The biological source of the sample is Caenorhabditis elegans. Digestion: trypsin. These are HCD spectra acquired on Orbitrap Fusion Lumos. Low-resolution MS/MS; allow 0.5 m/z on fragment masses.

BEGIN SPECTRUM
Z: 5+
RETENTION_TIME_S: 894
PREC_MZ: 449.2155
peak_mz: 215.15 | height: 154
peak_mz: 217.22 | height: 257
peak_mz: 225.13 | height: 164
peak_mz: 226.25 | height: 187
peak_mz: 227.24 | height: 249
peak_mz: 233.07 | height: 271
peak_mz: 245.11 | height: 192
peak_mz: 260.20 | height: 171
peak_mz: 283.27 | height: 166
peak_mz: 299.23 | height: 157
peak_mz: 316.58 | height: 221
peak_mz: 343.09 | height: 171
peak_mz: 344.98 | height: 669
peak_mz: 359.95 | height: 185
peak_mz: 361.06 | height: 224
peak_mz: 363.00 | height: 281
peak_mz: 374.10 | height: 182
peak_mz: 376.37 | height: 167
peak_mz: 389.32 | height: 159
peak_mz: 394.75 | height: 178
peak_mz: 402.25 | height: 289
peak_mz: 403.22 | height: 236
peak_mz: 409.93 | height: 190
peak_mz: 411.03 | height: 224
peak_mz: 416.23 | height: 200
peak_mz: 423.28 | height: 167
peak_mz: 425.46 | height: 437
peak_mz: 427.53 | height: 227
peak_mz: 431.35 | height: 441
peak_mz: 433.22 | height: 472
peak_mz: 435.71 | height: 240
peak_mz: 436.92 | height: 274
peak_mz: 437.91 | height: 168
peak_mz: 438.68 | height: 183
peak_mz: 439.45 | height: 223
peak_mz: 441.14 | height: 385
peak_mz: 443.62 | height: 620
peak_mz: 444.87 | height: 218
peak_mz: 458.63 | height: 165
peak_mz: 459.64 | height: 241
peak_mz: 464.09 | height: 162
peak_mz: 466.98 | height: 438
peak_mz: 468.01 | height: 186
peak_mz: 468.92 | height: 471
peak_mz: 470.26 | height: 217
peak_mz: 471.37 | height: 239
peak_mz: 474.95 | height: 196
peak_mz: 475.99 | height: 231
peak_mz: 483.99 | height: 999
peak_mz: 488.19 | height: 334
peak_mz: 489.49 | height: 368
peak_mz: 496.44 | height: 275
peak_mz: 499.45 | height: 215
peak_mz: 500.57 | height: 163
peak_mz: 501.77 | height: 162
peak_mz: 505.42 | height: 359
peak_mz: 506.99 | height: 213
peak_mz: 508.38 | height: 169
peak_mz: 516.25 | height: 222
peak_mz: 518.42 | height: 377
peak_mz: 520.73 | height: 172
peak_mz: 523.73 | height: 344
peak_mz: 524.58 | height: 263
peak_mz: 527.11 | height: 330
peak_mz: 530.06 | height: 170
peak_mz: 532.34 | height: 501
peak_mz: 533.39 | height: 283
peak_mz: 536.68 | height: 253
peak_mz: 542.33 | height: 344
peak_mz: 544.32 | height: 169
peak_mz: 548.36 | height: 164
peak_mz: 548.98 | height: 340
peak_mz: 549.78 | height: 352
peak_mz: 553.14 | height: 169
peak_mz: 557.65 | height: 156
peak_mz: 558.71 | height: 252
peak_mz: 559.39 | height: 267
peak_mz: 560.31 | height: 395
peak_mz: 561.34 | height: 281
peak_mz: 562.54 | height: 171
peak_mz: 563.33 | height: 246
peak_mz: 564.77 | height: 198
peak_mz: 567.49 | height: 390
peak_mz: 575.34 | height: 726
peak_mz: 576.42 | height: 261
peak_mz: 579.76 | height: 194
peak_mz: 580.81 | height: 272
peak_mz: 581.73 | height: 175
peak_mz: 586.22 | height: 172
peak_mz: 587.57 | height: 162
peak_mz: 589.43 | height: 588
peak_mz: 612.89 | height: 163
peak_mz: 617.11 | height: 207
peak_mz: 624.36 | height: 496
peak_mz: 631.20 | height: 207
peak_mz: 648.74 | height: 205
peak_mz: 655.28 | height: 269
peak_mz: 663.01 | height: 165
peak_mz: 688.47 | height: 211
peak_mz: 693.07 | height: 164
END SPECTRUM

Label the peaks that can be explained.
488.19 = y4, 575.34 = y5, 688.47 = y6, 631.20 = b6, 532.34 = b10 2+, 589.43 = b12 2+, 576.42 = y5 13C

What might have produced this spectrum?
GIHGEHSESEGGVYDISNKAR
Reliability: 0.99

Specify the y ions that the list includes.
y4, y5 and y6.

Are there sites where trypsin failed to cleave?
1 missed, following K19.